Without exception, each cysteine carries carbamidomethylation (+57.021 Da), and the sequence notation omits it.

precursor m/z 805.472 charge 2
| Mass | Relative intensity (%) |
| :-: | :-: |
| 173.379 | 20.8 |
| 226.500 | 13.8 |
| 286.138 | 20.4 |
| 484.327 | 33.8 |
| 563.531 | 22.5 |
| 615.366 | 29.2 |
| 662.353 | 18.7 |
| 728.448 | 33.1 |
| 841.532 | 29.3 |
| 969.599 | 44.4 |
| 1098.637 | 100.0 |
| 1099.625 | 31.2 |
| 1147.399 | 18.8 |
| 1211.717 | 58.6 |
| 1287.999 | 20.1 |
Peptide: EVGLIEQLLMPLVR
Match confidence: high
Not ruled out: none found
Modified residues: none
Formula: C73H128N18O20S
Theoretical neutral mass: 1608.9273 Da
Intensity explained: 71%
Bond coverage: 8 of 13
Taxon: Ferrimicrobium acidiphilum
Observed mass: 1608.929 Da
Residues the ladder does not order: E1-G3, P11-R14
Annotation: y9 (1098.637) | y10 (1211.717) | y8 (969.599) | y4 (484.327) | y6 (728.448) | y7 (841.532) | y5 (615.366) | b3 (286.138)

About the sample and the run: Organism of origin: Ferrimicrobium acidiphilum DSM 19497. Sample conditions: strain: DSM 19497; material: cells. The proteins were cleaved with trypsin. The fragmentation method was HCD, and the measurements were made on Orbitrap Fusion.